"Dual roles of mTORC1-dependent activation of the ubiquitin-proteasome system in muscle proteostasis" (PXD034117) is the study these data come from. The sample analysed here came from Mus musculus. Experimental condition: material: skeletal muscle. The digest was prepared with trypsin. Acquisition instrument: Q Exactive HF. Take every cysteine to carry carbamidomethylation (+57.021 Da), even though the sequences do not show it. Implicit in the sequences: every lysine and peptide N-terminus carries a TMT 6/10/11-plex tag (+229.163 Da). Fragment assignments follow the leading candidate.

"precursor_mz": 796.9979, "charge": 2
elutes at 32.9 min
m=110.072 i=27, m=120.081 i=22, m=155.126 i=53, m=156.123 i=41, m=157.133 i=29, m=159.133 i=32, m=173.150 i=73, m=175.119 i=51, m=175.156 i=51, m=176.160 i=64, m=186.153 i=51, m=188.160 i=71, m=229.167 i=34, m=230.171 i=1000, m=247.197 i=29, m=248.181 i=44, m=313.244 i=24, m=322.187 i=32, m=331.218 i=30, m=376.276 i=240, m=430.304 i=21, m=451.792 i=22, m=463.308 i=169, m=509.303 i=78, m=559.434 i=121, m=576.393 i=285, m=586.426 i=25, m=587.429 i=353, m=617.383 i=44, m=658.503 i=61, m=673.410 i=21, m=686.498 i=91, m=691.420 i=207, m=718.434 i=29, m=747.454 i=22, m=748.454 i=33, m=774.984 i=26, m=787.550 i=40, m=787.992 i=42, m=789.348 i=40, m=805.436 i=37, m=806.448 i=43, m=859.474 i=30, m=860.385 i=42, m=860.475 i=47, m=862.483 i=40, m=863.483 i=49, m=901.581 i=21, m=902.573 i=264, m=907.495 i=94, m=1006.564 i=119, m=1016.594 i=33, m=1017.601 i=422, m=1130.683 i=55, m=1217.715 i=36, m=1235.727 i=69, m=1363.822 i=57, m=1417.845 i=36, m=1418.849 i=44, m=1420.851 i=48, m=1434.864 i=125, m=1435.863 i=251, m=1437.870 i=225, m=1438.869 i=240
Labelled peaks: whole tag at 230.171, y1 at 376.276, b4++ at 451.792, y2 at 463.308, b5++ at 509.303, a1 at 559.434, y3 at 576.393, b1 at 587.429, a2 at 658.503, y4-H2O at 673.410, b2 at 686.498, y4 at 691.420, b3 at 787.550, precursor-H2O++ at 787.992, y5 at 806.448, b4 at 902.573, y6 at 907.495, y7 at 1006.564, b5 at 1017.601, b6 at 1130.683, b7 at 1217.715
Top candidate: KVTDDISK
Confidence: firm
Modifications: only the fixed ones | Chemical formula: C62[13C]12H128N13[15N]3O21 | Calculated monoisotopic mass: 1591.9754 Da | Precursor error: +3.7 ppm | From protein: Nebulin (Neb, A0A571BF58) | Position in protein: 6015-6022 | Protein's organism: Mus musculus | Stretches of unproven order: none